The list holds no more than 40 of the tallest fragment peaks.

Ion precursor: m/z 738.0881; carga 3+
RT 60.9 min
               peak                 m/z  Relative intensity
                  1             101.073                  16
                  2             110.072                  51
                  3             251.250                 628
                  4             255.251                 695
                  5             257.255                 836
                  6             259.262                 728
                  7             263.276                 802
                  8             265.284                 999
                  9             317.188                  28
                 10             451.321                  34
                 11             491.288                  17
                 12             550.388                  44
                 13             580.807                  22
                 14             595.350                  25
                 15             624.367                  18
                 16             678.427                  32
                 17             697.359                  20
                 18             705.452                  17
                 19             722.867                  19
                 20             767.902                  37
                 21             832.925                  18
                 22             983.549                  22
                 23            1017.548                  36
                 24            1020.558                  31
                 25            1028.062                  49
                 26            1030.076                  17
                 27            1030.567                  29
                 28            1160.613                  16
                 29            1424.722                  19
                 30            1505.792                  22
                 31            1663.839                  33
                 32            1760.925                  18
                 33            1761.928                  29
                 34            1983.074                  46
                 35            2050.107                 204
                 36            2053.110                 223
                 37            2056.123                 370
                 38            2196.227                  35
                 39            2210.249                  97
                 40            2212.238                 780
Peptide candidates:
  (tmtpro)-WK(tmtpro)EHGC(cam)QQVK(tmtpro), 90%
Mods: a TMTpro tag on the N-terminus, a TMTpro tag on K2, carbamidomethylation on C6 and a TMTpro tag on K10; Calculated monoisotopic mass: 2211.2404 Da; Precursor error: +0.9 ppm; Explained intensity: 15%; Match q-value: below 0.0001; Source protein: Protein-glutamine gamma-glutamyltransferase 2 (Tgm2, G3GXZ0); Taxon: Cricetulus griseus; Neutral mass: 2211.242 Da
Annotation: precursor = 2212.238; imm(H) = 110.072; y2 = 550.388; b7++ = 767.902; y1 = 451.321; b9 = 1761.928; b4++ = 595.350; y7++ = 580.807; b1 = 491.288; y7 = 1160.613

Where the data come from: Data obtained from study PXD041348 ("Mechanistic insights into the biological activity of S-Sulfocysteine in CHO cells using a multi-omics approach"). Sample organism: Cricetulus griseus. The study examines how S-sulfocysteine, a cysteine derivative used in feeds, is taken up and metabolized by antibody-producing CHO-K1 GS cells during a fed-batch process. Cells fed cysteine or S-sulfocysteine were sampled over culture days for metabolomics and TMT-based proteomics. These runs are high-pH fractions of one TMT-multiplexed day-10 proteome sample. Digestion enzyme: trypsin. Note that the instrument was timsTOF Pro.